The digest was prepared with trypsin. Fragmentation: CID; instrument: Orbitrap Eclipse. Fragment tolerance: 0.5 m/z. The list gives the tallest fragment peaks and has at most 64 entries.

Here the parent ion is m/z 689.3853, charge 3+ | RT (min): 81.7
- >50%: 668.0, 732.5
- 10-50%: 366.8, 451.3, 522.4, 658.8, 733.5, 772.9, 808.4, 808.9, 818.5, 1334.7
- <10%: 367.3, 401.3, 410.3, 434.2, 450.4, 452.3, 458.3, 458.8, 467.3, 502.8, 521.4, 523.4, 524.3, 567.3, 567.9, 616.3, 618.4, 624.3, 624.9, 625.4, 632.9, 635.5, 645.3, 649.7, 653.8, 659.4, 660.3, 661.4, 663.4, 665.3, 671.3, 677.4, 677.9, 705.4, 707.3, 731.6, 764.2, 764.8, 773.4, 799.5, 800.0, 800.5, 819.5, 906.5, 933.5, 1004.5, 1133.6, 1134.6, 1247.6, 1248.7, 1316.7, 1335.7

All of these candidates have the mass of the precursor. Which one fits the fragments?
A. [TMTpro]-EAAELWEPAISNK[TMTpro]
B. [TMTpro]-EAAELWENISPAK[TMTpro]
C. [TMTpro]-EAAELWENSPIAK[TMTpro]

Candidate C, [TMTpro]-EAAELWENSPIAK[TMTpro]. b and y ions that find a matching peak: 10 for A, 14 for B and 16 for C.

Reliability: 99%
What each peak is: 451.3: y1; 522.4: y2; 635.5: y3; 732.5: y4; 366.8: y4++; 819.5: y5; 933.5: y6; 467.3: y6++; 434.2: b1; 705.4: b4; 818.5: b5; 1004.5: b6; 502.8: b6++; 1133.6: b7; 567.3: b7++; 1247.6: b8; 624.3: b8++; 1334.7: b9; 668.0: b9++; 618.4: y3-NH3; 1316.7: b9-H2O; 658.8: b9-H2O++; 764.2: b11-H2O++; 677.4: a4; 452.3: y1 isotope; 523.4: y2 isotope; 733.5: y4 isotope; 1134.6: b7 isotope; 1335.7: b9 isotope